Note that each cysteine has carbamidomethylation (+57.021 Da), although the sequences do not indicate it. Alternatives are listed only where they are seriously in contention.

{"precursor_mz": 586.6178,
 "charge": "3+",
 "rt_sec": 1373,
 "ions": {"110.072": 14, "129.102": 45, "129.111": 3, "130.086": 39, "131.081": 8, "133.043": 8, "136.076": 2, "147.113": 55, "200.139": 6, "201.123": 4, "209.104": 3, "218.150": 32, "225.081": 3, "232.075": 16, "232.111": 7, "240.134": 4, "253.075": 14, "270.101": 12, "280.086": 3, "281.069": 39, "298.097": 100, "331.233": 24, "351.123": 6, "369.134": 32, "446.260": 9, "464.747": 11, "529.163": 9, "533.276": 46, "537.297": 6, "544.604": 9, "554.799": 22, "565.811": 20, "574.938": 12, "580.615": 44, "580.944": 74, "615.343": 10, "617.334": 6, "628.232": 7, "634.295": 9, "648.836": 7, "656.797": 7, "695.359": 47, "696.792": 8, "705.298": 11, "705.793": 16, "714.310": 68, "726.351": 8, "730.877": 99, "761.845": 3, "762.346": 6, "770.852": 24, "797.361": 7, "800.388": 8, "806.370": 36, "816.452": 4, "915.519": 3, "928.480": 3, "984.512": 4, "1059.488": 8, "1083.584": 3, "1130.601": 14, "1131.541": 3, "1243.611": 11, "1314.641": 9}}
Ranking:
1. CHACVGGTVVRDDIAK [0.99]
Theoretical neutral mass: 1756.8349 Da
Cleavages seen: 12 of 15
Protein: RNA helicase (BN1205_001330, A0A0F7VFL4)
Position in protein: 138-153
Peak labels:
m/z 110.072: immonium H
m/z 129.102: y1-H2O
m/z 130.086: y1-NH3
m/z 133.043: a1
m/z 147.113: y1
m/z 200.139: y2-H2O
m/z 201.123: y2-NH3
m/z 209.104: internal HA
m/z 218.150: y2
m/z 232.075: internal AC
m/z 270.101: a2
m/z 280.086: b2-H2O
m/z 298.097: b2
m/z 331.233: y3
m/z 351.123: b3-H2O
m/z 369.134: b3
m/z 446.260: y4
m/z 529.163: b4
m/z 533.276: y15 3+
m/z 537.297: y10 2+
m/z 565.811: y11 2+
m/z 580.615: parent-H2O 3+
m/z 580.944: parent-NH3 3+
m/z 615.343: y12 2+
m/z 628.232: b5
m/z 656.797: b12 2+
m/z 695.359: y13 2+
m/z 705.298: b13-H2O 2+
m/z 705.793: b13-NH3 2+
m/z 714.310: b13 2+
m/z 730.877: y14 2+
m/z 761.845: b14-H2O 2+
m/z 762.346: b14-H2O 2+ iso1
m/z 770.852: b14 2+
m/z 797.361: b15-H2O 2+
m/z 806.370: b15 2+
m/z 816.452: y7
m/z 915.519: y8

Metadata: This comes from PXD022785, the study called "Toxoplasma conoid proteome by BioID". Source organism: Toxoplasma gondii RH. Sample details: strain: RH Δku80 TATi; material: tachyzoites; treatment: biotin; dose: 150 µM; time: 24 h; medium: ED1 medium in human foreskin fibroblasts; extract: streptavidin pulldown. Digestion enzyme: trypsin. The instrument in this experiment was Q Exactive.